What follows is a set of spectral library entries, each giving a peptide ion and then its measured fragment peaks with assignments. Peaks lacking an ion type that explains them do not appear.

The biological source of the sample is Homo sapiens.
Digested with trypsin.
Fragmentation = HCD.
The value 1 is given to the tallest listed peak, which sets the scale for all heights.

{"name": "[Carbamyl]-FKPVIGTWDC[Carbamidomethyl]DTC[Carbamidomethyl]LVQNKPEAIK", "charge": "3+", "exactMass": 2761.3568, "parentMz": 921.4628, "x": [1400.767,1299.712,1222.614,1214.099,1139.686,1124.528,1068.000,1039.486,1026.605,927.531,910.498,909.520,858.104,799.465,685.421,628.383,557.329,515.298,455.269,411.224,331.236,319.177,310.213,302.149,298.142,260.197,197.129], "I": [0.223,0.101,1.000,0.288,0.169,0.372,0.368,0.080,0.321,0.506,0.199,0.075,0.073,0.219,0.183,0.083,0.640,0.053,0.055,0.057,0.070,0.090,0.105,0.081,0.063,0.084,0.278], "annotation": ["y12+","y11+","y21++","y21-NH3++","y10+","y19++","y18++","b17++","y9+","y8+","y8-NH3+","y8-H2O+","y22+++","y7+","y6+","b5+","y5+","b4+","y8-H2O++","internal-PEAI","y3+","b2+","internal-PVI","b2-NH3+","internal-PEA","y2+","internal-PV"]}
Certainty: 0.99